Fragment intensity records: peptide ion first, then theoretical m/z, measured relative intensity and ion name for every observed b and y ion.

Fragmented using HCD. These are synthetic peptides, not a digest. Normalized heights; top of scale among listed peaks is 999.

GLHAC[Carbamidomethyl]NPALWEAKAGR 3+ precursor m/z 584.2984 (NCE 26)
175.12 30 y1
232.14 37 y2
251.66 117 y5^2+
303.18 189 y3
308.17 448 b3
316.18 34 y6^2+
375.67 433 b7^2+
379.21 152 b4
409.22 412 y7^2+
411.19 310 b8^2+
431.27 209 y4
465.76 213 y8^2+
467.73 132 b9^2+
502.31 474 y5
539.24 42 b5
549.81 238 y10^2+
560.77 85 b10^2+
606.83 98 y11^2+
625.29 123 b11^2+
631.35 552 y6
653.28 345 b6
660.81 27 b12^2+
686.84 489 y12^2+
722.36 999 y13^2+
760.38 37 b14^2+
790.89 200 y14^2+
817.43 676 y7
821.37 405 b8
930.52 280 y8
934.46 527 b9
1098.61 76 y10
1120.54 74 b10
1249.58 28 b11

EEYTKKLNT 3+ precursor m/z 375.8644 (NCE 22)
120.07 409 y1
234.11 15 y2
259.09 25 b2
302.19 94 y5^2+
352.72 641 y6^2+
434.25 999 y7^2+
475.29 63 y4
498.77 225 y8^2+
503.76 151 b8^2+
603.38 44 y5
704.43 29 y6

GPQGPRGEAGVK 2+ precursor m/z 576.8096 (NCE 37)
147.11 999 y1
155.08 79 b2
246.18 89 y2
303.20 94 y3
374.24 109 y4
548.30 87 y11^2+
779.38 319 b8
850.42 129 b9
870.48 368 y9
907.44 942 b10
1006.51 564 b11

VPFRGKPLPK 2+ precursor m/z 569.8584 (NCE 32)
147.11 144 y1
197.13 26 b2
244.17 999 y2
357.25 21 y3
391.74 37 b7^2+
448.28 57 b8^2+
454.30 56 y4
496.81 74 b9^2+
500.30 38 b4
520.32 187 y9^2+
685.41 144 b6
782.47 31 b7
895.55 865 b8
942.59 18 y8
1039.64 53 y9

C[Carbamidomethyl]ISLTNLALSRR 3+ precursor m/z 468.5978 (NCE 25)
175.12 8 y1
266.17 1 y4^2+
274.12 54 b2
301.69 1 y5^2+
358.23 2 y6^2+
361.15 10 b3
415.25 11 y7^2+
418.25 2 y3
465.78 82 y8^2+
474.24 1 b4
522.32 68 y9^2+
531.34 4 y4
565.84 999 y10^2+
602.37 2 y5
615.34 1 b11^2+
622.38 56 y11^2+
689.33 1 b6
715.46 1 y6

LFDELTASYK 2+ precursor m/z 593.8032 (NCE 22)
147.11 19 y1
261.16 399 b2
310.18 25 y2
376.19 108 b3
397.21 54 y3
463.73 10 y8^2+
468.25 64 y4
505.23 66 b4
537.26 72 y9^2+
569.29 166 y5
618.31 46 b5
682.38 135 y6
719.36 14 b6
790.40 11 b7
811.42 126 y7
877.43 3 b8
926.45 999 y8
1073.52 179 y9

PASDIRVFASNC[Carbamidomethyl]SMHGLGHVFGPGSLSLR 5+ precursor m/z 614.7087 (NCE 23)
169.10 286 b2
175.12 47 y1
256.13 25 b3
320.67 22 b6^2+
365.22 586 y7^2+
370.21 26 b7^2+
371.16 999 b4
375.24 46 y3
393.73 158 y8^2+
443.74 30 b8^2+
467.26 240 y9^2+
488.32 44 y4
511.95 79 y15^3+
516.80 126 y10^2+
558.59 85 b15^3+
575.35 34 y5
584.64 36 y17^3+
613.84 40 y12^2+
632.37 99 y6
634.30 50 b18^3+
679.98 762 b19^3+
698.89 88 y14^2+
713.01 163 b20^3+
729.43 250 y7
767.42 85 y15^2+
781.04 152 b22^3+
786.45 464 y8
933.52 221 y9
950.94 40 b18^2+

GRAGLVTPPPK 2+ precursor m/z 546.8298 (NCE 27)
147.11 32 y1
214.13 35 b2
244.17 93 y2
285.17 8 b3
319.70 20 y6^2+
328.20 58 b7^2+
341.22 351 y3
376.72 243 b8^2+
425.25 209 b9^2+
438.27 864 y4
455.27 15 b5
473.78 39 b10^2+
539.32 89 y5
554.34 114 b6
638.39 63 y6
655.39 999 b7
752.44 60 b8
808.49 15 y8
849.49 30 b9
879.53 47 y9

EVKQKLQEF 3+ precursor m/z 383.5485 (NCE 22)
166.09 999 y1
229.12 42 b2
295.13 26 y2
427.76 112 b7^2+
460.76 148 y7^2+
485.27 37 b4
492.28 201 b8^2+
510.30 23 y8^2+

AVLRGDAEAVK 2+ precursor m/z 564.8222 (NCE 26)
147.11 999 y1
171.11 263 b2
246.18 354 y2
317.22 396 y3
406.72 178 b8^2+
423.23 26 y8^2+
440.30 56 b4
442.24 392 b9^2+
446.26 22 y4
479.77 47 y9^2+
491.77 48 b10^2+
517.30 360 y5
612.35 485 b6
683.38 41 b7
689.35 59 y7
812.43 538 b8
883.46 984 b9
982.53 993 b10

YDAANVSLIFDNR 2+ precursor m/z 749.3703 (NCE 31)
175.12 177 y1
279.10 450 b2
289.16 420 y2
350.13 324 b3
404.19 99 y3
421.17 49 b4
535.21 82 b5
551.26 217 y4
634.28 66 b6
664.34 247 y5
777.43 215 y6
864.46 999 y7
963.53 220 y8
1077.57 266 y9
1148.61 136 y10
1219.64 97 y11

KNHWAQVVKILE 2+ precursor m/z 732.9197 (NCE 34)
148.06 533 y1
243.15 267 b2
261.14 574 y2
374.23 66 y3
380.20 339 b3
383.19 196 b6^2+
432.73 706 b7^2+
482.26 444 b8^2+
502.32 362 y4
546.31 509 b9^2+
566.28 272 b4
601.39 66 y5
602.85 985 b10^2+
611.85 94 y10^2+
637.32 209 b5
659.39 293 b11^2+
668.87 82 y11^2+
765.38 282 b6
828.52 50 y7
864.45 683 b7
899.56 93 y8
963.52 999 b8
1085.64 55 y9
1091.61 158 b9
1222.69 61 y10